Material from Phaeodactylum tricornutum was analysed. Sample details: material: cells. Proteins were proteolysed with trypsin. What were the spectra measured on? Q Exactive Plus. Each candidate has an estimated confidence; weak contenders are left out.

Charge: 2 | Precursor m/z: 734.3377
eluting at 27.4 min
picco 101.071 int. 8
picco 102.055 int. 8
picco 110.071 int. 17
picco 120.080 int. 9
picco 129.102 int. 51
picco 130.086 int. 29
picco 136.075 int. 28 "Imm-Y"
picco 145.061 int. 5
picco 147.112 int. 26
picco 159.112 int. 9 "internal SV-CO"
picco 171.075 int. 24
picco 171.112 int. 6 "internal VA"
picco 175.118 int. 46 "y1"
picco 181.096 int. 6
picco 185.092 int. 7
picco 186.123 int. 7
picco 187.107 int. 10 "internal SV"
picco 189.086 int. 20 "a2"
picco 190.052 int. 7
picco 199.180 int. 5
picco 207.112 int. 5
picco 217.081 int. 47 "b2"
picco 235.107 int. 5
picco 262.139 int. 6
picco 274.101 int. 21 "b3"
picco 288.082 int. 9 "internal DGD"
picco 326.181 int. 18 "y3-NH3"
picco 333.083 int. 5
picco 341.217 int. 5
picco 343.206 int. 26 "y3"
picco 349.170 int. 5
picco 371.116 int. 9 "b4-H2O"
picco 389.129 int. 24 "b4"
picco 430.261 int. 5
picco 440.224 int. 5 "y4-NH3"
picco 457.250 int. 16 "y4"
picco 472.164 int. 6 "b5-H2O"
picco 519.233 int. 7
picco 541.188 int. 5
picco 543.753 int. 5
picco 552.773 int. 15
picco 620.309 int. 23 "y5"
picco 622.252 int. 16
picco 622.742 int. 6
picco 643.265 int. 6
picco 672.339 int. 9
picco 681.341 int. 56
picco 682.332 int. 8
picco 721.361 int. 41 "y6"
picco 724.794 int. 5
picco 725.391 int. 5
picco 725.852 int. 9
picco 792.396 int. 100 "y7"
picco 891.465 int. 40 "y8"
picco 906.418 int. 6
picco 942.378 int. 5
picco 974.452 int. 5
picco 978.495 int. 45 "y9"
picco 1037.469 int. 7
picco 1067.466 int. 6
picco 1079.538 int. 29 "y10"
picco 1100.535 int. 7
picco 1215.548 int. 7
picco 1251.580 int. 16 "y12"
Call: TDGDTSVATYNPAR
Match confidence: confident, 99%
Close rivals: none
Modified residues: none | Molecular formula: C60H94N18O25 | Theoretical neutral mass: 1466.6638 Da | Matched intensity: 57% | Bonds covered: 11 of 13 | Protein match: FAD-binding domain-containing protein (PHATRDRAFT_44417, B7FU13) | Location: 80-93 | Order taken from the database: T1-D2, P12-A13